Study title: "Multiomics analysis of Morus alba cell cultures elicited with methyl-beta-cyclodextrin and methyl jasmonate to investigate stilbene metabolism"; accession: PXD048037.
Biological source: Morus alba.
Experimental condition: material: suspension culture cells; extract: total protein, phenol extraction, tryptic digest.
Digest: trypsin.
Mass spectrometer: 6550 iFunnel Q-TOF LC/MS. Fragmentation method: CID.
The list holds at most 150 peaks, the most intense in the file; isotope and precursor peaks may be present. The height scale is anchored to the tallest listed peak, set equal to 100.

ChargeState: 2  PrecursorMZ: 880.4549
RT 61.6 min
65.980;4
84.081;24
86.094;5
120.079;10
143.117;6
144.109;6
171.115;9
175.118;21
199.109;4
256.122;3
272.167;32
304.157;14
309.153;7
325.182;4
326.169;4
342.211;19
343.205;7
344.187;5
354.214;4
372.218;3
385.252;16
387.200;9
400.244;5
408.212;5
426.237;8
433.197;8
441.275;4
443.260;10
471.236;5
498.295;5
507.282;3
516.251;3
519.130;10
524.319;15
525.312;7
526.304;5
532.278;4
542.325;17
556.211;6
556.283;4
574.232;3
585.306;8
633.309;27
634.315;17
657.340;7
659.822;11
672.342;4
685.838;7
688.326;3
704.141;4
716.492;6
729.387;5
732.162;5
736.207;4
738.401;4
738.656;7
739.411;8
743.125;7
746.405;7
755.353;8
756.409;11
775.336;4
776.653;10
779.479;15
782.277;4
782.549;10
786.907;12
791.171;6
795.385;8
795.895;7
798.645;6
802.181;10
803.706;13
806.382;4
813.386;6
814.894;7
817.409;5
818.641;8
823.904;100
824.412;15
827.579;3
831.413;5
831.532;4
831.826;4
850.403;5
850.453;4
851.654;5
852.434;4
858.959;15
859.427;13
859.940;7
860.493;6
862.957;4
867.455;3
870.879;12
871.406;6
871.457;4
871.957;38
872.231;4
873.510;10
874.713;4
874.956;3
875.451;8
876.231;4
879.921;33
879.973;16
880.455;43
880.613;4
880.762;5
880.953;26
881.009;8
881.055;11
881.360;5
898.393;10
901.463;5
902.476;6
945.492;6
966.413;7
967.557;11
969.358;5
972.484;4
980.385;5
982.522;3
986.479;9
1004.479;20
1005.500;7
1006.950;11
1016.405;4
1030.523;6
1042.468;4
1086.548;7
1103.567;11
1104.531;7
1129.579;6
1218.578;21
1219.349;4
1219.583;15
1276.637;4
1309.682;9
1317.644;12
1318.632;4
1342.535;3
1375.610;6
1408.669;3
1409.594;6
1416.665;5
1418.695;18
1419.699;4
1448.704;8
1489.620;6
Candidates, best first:
#1 VAK(+43.01)TVDVEELTVEER (medium)
#2 (+43.01)-VAKTVDVEELTVEER (very low)
These differ only in where the modification sits.
Source protein: 14-3-3 protein 4 (L484_008661, W9RXJ7); Location: 133-147
Assignments (best match): y1 175.12, y2 304.16, y3 433.20, y4 532.28, y5 633.31, y6 746.41, y7 875.45, y8 1004.48, y9 1103.57, y10 1218.58, y11 1317.64, y12 1418.70, y13^2 795.39, b2 171.12, b3 342.21, b4 443.26, b5 542.33, b6 657.34, b7 756.41, y6-NH3 729.39, y8-H2O 986.48, y9-NH3 1086.55, b3-NH3 325.18, b4-NH3 426.24, b5-H2O 524.32, b5-NH3 525.31, b7-H2O 738.40, b7-NH3 739.41, b8-H2O 867.46, b12-H2O 1309.68, a2 143.12, prec-H2O^2 871.46, prec-NH3^2 871.96, prec^2 880.46, immonium L/I 86.09, y5+i 634.32, prec^2+i 880.95, y10+i 1219.58, y12+i 1419.70